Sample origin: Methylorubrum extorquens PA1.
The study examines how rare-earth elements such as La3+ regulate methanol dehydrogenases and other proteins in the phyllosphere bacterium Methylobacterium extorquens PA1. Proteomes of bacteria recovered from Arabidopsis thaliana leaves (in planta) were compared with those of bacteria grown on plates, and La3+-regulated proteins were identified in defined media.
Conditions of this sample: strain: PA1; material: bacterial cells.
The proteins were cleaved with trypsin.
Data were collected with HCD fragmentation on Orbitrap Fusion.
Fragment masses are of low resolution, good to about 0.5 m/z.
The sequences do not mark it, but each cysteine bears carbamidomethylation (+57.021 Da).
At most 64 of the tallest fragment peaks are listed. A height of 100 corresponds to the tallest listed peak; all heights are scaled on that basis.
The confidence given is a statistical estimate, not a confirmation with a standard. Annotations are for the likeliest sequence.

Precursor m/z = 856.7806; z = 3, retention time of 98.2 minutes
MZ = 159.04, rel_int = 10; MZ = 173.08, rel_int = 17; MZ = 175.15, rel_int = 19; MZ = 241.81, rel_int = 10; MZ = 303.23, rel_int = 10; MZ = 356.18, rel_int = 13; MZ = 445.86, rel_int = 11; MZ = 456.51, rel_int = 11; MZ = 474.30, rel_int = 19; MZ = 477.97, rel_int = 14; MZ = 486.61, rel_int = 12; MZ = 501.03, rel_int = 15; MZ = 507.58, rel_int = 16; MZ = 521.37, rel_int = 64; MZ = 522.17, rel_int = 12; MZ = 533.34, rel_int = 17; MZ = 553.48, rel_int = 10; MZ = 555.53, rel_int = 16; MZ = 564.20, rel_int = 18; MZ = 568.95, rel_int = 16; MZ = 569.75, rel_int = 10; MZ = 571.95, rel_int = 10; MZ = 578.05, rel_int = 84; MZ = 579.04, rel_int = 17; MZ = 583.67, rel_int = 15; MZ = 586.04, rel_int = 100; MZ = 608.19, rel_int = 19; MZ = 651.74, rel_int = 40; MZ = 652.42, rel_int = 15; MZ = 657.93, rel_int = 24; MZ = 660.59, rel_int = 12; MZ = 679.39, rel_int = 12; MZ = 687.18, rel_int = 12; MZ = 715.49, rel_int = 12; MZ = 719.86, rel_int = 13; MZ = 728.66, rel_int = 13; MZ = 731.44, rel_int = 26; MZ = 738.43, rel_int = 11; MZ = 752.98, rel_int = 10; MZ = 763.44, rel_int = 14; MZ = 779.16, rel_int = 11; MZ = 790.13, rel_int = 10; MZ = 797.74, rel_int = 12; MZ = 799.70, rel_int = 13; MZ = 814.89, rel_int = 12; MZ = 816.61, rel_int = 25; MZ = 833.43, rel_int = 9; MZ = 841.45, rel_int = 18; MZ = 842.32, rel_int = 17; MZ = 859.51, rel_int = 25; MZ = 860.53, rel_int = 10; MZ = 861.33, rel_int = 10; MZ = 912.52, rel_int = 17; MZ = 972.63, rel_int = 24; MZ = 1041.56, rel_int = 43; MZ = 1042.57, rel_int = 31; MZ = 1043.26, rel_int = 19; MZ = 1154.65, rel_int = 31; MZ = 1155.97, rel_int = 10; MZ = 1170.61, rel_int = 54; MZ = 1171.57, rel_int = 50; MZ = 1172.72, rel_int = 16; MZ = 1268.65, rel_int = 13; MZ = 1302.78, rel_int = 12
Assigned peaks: y1 = 175.15, y3 = 474.30, y6 = 731.44, y7 = 859.51, y8 = 972.63, y10 = 1170.61, y10^2+ = 586.04, y11^2+ = 651.74, y22^3+ = 833.43, b9 = 912.52, b10 = 1041.56, b10^2+ = 521.37, b11 = 1154.65, b11^2+ = 578.05, y7-H2O = 841.45, b11-H2O^2+ = 568.95, a2 = 173.08, b15-H2O^2+ or y21^3+ = 790.13, imm. W = 159.04, y7 M+1 = 860.53, b10 M+1 = 1042.57, y10 M+1 = 1171.57
Rank 1: AEQDRAGAIEILMPTIQAADLWR 99%
Chemical formula: C112H182N32O35S
Theoretical neutral mass: 2567.3166 Da
Intensity explained: 55%
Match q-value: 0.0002
Precursor neutral mass: 2567.320 Da
Order not shown by the fragments: E2-I9, P14-T15, A18-D20, L21-W22